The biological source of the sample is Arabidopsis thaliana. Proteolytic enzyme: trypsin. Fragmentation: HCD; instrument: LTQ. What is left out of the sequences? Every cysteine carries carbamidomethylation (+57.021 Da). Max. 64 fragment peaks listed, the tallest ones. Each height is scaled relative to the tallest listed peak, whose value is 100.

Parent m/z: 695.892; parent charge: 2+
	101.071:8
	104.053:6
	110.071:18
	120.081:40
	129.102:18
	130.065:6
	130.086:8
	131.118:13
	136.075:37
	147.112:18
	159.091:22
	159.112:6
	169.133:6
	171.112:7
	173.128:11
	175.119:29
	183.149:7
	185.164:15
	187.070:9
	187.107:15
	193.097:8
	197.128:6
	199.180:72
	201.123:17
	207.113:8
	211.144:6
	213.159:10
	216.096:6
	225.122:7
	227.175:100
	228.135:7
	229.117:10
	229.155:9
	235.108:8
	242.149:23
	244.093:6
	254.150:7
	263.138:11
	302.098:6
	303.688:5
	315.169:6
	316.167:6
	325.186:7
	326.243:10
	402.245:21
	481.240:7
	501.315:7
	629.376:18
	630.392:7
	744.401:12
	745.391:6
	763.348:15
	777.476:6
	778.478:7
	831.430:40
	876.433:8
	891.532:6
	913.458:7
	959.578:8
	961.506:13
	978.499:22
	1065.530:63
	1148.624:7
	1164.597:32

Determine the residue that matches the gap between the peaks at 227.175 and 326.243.
Here the gap is 99.068, a match for valine (V) with its residue mass of 99.068.

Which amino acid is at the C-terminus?
Arginine (R)

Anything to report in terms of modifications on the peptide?
No modification to report.

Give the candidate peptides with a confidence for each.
{"LLVSFSDQVGAVR": "99%"}

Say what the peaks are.
| m/z | ion |
|---|---|
| 101.071 | Q immonium |
| 120.081 | F immonium |
| 159.112 | internal VS-28 |
| 171.112 | internal AV |
| 175.119 | y1 |
| 185.164 | internal LV-28 |
| 187.107 | internal VS |
| 199.180 | a2 |
| 207.113 | internal SF-28 |
| 213.159 | internal LV |
| 216.096 | internal DQ-28 |
| 227.175 | b2 |
| 228.135 | internal QV |
| 235.108 | internal SF |
| 244.093 | internal DQ |
| 326.243 | b3 |
| 402.245 | y4 |
| 481.240 | y9-17^2 |
| 501.315 | y5 |
| 629.376 | y6 |
| 744.401 | y7 |
| 831.430 | y8 |
| 978.499 | y9 |
| 1065.530 | y10 |
| 1164.597 | y11 |

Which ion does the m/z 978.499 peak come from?
The peak at m/z 978.499 comes from y9, that is, the last 9 residues (FSDQVGAVR), charge 1+.

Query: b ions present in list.
b2 and b3.

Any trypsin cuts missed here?
None.

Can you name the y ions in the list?
y1, y4, y5, y6, y7, y8, y9, y10 and y11.